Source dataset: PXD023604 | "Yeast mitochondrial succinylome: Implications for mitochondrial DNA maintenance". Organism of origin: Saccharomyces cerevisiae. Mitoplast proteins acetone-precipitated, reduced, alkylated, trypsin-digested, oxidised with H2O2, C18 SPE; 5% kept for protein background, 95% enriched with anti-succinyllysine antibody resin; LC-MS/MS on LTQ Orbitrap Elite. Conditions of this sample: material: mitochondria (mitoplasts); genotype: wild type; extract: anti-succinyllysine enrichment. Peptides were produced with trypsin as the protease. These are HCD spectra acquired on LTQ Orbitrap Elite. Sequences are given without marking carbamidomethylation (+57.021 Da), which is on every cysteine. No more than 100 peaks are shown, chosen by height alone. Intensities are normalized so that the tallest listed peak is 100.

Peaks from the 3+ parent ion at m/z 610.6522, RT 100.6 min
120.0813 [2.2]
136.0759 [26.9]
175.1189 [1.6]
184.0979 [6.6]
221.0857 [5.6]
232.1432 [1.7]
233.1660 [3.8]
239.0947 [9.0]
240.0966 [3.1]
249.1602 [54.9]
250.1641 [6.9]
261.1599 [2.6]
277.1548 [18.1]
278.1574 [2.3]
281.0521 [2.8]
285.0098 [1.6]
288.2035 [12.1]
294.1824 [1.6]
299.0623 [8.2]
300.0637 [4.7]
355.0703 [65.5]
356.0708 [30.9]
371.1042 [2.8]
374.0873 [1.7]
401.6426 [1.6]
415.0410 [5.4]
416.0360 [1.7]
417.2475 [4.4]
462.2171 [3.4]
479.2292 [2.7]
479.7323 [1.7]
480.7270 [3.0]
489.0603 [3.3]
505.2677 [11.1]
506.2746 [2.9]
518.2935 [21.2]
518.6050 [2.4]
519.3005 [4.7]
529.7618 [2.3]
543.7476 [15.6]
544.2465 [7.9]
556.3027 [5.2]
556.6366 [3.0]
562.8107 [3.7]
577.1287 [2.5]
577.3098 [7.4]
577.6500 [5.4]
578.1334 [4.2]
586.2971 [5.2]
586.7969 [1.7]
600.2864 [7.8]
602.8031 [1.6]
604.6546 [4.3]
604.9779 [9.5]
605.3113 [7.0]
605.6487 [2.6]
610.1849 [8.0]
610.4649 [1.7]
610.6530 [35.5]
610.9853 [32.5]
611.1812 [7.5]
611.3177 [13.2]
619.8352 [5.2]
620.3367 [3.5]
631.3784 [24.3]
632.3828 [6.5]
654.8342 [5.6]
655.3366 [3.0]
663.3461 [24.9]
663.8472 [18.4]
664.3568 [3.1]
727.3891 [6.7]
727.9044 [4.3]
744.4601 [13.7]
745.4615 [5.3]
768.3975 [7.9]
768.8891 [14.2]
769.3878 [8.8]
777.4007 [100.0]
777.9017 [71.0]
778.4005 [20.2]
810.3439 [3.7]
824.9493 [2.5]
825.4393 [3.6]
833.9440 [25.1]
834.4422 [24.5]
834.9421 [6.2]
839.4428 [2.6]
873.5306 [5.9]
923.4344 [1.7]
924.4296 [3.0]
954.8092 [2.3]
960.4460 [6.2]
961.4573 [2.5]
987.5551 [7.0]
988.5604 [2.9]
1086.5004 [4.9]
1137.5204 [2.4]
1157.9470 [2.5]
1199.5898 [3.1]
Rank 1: YLK[+100.0160]SNHNELLTEIR (prob. 0.90)
Formula: C80H128N22O27
Calculated monoisotopic mass: 1828.9319 Da
Mass error: +1.6 ppm
Matched intensity: 73%
Protein: ATP synthase subunit alpha, mitochondrial (ATP1, P07251)
Position in protein: 508-521
Protein's organism: Saccharomyces cerevisiae
Order not fixed by the main ion series: none
Fragment assignments: y1 175.1189, y2 288.2035, y3 417.2475, y4 518.2935, y5 631.3784, y6 744.4601, y8 987.5551, y9²⁺ 562.8107, y10²⁺ 619.8352, y11²⁺ 663.3461, y12²⁺ 777.4007, y12³⁺ 518.6050, y13²⁺ 833.9440, b2 277.1548, b3 505.2677, b7²⁺ 479.2292, b8 1086.5004, b8²⁺ 543.7476, b9 1199.5898, b9²⁺ 600.2864, y11-NH3²⁺ 654.8342, y12-H2O²⁺ 768.3975, y12-NH3²⁺ 768.8891, y13-H2O²⁺ 824.9493, y13-NH3²⁺ 825.4393, a2 249.1602, precursor-H2O³⁺ 604.6546, precursor-NH3³⁺ 604.9779, precursor³⁺ 610.6530, Imm-Y 136.0759, a2 iso1 250.1641, b2 iso1 278.1574, b7²⁺ iso1 479.7323, b3 iso1 506.2746, y4 iso1 519.3005, b8²⁺ iso1 544.2465, precursor-NH3³⁺ iso1 605.3113, precursor-NH3³⁺ iso2 605.6487, precursor³⁺ iso1 610.9853, precursor³⁺ iso2 611.3177, y10²⁺ iso1 620.3367, y5 iso1 632.3828, y11-NH3²⁺ iso1 655.3366, y11²⁺ iso1 663.8472, y6 iso1 745.4615, y12-NH3²⁺ iso1 769.3878, y12²⁺ iso1 777.9017, y12²⁺ iso2 778.4005, y13²⁺ iso1 834.4422, y13²⁺ iso2 834.9421, y8 iso1 988.5604